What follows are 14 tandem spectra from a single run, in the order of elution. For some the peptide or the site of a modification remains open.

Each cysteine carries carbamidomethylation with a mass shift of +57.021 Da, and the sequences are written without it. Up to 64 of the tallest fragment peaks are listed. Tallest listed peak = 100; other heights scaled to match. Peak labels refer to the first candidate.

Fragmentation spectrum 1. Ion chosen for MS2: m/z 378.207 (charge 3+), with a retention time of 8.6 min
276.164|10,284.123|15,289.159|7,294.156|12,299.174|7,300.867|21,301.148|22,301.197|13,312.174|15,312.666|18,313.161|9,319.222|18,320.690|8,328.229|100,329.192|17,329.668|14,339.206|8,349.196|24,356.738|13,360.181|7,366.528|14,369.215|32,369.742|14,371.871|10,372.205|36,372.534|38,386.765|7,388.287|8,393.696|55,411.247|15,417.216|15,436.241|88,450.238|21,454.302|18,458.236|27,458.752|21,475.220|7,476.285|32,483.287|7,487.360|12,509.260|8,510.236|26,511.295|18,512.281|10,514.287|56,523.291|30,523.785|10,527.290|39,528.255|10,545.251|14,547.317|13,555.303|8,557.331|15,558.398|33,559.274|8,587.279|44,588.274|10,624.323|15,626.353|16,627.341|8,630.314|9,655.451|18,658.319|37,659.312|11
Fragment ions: no ion series assigned
Candidates, best first: unidentified
Precursor neutral mass: 1131.599 Da

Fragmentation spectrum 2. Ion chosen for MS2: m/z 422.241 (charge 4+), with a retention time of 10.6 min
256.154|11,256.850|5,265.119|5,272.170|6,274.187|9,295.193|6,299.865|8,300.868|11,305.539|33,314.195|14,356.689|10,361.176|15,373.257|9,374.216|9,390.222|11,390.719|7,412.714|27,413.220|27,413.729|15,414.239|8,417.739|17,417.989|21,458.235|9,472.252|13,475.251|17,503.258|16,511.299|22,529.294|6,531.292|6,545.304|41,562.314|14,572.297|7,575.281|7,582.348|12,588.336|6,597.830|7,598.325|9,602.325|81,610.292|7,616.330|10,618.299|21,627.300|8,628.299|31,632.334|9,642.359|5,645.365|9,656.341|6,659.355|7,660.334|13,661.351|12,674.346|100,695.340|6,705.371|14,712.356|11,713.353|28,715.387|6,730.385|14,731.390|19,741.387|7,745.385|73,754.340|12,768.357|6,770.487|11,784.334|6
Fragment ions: y2 +VR at 274.19; y6 at 642.36; b4 at 458.24; b11-H2O++ at 597.83; b11-NH3++ at 598.33; prec-H2O++++ at 417.74; prec-NH3++++ at 417.99
Candidates, best first:
- VSRDLGIRFAPAEVR [0.25]
- none of these [0.75]
Precursor neutral mass: 1684.935 Da
Probable second peptide in the scan: VAEGDVVR/2 at m/z 422.73, with y3 at 373.26; y5 at 545.30; y6 at 674.35; y7 at 745.39

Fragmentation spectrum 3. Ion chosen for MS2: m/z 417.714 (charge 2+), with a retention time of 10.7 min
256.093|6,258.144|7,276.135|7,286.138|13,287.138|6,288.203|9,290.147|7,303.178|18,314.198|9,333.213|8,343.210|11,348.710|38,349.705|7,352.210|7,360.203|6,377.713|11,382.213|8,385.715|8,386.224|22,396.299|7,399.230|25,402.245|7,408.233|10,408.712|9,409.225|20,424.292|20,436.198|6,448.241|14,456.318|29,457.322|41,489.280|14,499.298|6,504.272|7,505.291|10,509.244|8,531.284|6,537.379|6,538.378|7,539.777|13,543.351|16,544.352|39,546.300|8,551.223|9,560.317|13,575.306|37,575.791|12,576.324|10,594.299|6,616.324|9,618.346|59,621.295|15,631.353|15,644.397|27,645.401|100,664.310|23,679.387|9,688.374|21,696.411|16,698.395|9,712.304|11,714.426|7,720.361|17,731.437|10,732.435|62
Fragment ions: no ion series assigned
Candidates, best first: unidentified
Precursor neutral mass: 833.413 Da

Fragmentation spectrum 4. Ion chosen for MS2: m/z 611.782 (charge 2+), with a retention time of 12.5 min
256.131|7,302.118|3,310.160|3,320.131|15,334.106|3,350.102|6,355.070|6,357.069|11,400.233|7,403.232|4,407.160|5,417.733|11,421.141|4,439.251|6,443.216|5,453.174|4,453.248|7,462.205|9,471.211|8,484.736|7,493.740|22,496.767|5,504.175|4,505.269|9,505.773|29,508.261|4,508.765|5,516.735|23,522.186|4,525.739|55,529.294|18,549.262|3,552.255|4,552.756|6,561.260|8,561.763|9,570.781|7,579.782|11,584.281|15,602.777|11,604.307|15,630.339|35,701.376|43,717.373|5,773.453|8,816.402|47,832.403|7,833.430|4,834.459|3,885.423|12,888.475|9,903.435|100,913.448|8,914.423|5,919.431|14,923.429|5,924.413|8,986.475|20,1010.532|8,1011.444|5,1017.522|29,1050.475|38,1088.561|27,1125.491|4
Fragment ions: no ion series assigned
Candidates, best first: unknown
Precursor neutral mass: 1221.549 Da

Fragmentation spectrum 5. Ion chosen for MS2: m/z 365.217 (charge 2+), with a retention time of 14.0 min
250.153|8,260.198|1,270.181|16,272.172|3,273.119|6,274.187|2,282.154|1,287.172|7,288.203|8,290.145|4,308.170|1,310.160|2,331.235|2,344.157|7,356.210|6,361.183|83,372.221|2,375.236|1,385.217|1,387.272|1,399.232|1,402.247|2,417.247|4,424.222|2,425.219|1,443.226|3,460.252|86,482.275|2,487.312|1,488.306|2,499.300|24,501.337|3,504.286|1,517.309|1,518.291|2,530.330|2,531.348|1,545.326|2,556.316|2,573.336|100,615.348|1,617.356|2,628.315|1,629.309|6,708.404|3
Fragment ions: y2 +DR at 290.15; y3 +A at 361.18; y4 +V at 460.25; y5 +L at 573.34; y5++ at 287.17; b3 +GVL at 270.18; y2-NH3 at 273.12; y3-NH3 at 344.16; y4-NH3 at 443.23; prec-H2O++ at 356.21
Candidates, best first:
- GVLVADR [0.85]
- none of these [0.15]
PTMs: none | Share of listed intensity explained: 76% | Precursor neutral mass: 728.419 Da | Order not fixed by the main ion series: G1-V2, D6-R7

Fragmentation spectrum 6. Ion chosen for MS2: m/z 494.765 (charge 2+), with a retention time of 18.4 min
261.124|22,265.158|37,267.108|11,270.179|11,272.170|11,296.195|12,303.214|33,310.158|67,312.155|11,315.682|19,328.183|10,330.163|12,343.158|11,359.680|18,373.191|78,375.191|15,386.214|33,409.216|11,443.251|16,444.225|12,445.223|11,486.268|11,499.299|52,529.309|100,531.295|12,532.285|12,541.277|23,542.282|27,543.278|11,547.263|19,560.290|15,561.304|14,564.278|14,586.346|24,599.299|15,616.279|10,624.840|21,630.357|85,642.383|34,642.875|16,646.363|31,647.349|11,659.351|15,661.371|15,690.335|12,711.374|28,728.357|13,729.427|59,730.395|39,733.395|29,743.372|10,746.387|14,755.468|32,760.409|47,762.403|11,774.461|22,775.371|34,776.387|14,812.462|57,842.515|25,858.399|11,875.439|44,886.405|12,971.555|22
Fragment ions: no ion series assigned
Candidates, best first: none found
Precursor neutral mass: 987.515 Da
Part of the spectrum fits: AKLTVEIVTPEKR/3 at m/z 495.30, with y2 at 303.21; y4 at 529.31; y5 at 630.36; b6 at 642.38; y6 at 729.43; b7 at 755.47; y7 at 842.52; y8 at 971.56

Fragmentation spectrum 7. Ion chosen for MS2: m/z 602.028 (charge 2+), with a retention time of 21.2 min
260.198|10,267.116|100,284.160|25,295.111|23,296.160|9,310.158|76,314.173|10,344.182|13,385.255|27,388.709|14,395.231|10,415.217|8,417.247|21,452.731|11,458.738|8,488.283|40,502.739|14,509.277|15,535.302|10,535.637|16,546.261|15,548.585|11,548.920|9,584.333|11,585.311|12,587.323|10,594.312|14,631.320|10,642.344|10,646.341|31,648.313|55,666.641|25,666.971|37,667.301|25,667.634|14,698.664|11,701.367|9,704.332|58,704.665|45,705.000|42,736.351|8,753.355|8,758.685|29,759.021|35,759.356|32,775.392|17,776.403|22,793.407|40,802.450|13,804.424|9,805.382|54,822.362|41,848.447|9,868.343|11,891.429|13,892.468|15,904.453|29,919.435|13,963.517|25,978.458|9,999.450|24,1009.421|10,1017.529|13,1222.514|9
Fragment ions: no ion series assigned
Candidates, best first: unidentified
Precursor neutral mass: 1202.041 Da

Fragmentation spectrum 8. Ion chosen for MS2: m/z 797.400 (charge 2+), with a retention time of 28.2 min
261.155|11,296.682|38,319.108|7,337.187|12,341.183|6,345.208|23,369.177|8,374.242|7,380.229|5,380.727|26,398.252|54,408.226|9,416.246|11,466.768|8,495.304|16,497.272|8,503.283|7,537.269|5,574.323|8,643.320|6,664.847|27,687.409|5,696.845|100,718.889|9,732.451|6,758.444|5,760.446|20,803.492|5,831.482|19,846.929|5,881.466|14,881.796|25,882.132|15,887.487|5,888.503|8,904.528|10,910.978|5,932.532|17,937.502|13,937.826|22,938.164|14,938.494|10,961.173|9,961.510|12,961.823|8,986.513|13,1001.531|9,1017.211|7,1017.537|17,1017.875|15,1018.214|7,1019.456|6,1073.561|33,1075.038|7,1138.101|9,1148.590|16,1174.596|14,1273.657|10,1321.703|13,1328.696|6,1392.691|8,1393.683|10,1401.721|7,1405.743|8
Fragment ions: y2 +NK at 261.16; y13 at 1148.59; y16 +GMG at 1393.68
Candidates, best first:
- VTGMGAGTATVTAASGNK [0.50]
- none of these [0.50]
Precursor neutral mass: 1592.785 Da

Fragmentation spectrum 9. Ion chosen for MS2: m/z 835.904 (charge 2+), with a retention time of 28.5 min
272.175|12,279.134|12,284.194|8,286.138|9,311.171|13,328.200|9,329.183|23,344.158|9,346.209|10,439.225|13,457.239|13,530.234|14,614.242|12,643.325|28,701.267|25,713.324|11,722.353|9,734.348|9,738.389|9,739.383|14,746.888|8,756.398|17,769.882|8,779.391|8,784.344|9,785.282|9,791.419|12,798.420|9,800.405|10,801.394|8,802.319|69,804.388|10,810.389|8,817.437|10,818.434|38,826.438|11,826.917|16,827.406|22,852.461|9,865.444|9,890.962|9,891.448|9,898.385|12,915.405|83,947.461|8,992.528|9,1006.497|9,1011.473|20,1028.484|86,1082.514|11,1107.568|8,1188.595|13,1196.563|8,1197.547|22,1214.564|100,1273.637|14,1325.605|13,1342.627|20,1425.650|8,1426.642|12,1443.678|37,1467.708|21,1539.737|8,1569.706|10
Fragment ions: no ion series assigned
Candidates, best first: no reliable match
Precursor neutral mass: 1669.793 Da

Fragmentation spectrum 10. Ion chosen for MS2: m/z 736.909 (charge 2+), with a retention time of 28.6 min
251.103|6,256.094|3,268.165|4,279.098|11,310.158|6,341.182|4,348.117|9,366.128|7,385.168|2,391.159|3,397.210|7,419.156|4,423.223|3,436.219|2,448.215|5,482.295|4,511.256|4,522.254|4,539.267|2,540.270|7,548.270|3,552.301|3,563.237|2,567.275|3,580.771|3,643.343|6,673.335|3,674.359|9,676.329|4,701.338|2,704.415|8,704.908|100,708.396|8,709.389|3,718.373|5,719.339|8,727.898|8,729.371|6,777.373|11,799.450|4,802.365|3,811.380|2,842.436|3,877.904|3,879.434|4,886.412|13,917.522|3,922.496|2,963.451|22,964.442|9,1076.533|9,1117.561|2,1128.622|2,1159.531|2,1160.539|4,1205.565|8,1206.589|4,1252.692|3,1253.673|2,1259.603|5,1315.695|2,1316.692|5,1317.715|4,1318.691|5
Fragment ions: y6 at 676.33; y8-H2O at 842.44; prec-H2O++ at 727.90
Candidates, best first:
- VSEALIALAFADPR [0.55]
- VPRGDALRAHGPAR [0.15]
- none of these [0.30]
Another sequence also explains some of the peaks.
Precursor neutral mass: 1471.803 Da
Probable second peptide in the scan: GPIEIWTIDGESR/2 at m/z 736.87, with b3 at 268.17; b4 at 397.21; y4 at 448.22; y7 at 777.37; y8 at 963.45; y9 at 1076.53

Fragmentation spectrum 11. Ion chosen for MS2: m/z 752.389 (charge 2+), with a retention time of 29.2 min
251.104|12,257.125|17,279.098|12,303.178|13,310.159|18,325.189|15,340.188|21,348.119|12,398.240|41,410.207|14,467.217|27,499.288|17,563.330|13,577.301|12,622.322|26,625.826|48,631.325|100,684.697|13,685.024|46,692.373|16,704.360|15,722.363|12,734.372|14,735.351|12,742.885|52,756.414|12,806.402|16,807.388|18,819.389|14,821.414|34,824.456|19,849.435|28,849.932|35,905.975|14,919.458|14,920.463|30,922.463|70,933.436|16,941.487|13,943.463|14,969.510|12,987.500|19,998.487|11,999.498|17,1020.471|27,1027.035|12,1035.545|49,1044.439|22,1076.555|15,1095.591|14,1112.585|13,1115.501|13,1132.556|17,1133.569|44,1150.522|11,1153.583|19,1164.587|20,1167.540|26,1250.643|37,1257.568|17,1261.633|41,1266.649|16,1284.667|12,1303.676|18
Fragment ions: no ion series assigned
Candidates, best first: unknown
Precursor neutral mass: 1502.763 Da

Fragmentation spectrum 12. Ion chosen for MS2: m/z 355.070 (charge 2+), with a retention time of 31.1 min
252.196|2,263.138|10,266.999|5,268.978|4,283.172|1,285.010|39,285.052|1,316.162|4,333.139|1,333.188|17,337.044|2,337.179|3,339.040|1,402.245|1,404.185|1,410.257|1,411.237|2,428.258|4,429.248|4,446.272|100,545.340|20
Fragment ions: no ion series assigned
Candidates, best first: unknown
Precursor neutral mass: 708.125 Da

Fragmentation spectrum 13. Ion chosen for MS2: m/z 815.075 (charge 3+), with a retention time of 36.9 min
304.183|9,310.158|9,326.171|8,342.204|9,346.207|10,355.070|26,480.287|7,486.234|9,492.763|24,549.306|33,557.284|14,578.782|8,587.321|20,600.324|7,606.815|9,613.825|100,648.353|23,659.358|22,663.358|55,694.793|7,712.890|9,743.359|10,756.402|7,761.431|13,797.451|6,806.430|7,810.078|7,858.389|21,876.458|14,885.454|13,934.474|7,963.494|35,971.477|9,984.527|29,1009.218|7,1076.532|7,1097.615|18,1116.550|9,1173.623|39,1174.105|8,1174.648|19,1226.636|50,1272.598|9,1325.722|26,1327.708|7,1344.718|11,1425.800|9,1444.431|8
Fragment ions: no ion series assigned
Candidates, best first: no reliable match
Precursor neutral mass: 2442.203 Da

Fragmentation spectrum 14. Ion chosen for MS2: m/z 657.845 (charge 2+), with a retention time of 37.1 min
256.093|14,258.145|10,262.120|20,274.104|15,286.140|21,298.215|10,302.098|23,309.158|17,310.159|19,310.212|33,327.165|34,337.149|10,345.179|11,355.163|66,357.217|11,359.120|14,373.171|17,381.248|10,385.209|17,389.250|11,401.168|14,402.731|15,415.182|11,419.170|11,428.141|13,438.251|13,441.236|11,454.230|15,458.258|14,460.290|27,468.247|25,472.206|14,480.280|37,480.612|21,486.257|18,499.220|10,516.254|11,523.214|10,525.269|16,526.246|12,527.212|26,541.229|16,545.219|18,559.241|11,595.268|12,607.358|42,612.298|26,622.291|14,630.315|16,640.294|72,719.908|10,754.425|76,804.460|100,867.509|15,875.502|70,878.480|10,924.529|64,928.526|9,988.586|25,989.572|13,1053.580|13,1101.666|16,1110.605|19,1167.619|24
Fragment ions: no ion series assigned
Candidates, best first: unidentified
Precursor neutral mass: 1313.675 Da

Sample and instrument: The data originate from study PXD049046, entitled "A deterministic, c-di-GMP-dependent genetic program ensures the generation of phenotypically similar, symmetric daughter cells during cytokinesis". Sampled organism(s): Myxococcus xanthus. Sample details: material: cells; treatment: biotin 100 µM and cephalexin 35 µg/ml; time: 4 h; medium: 1% CTT liquid medium; extract: streptavidin enrichment of biotinylated proteins, on-bead tryptic digest. Cleaved with trypsin. The instrument in this experiment was Orbitrap Exploris 480; ions were fragmented by HCD.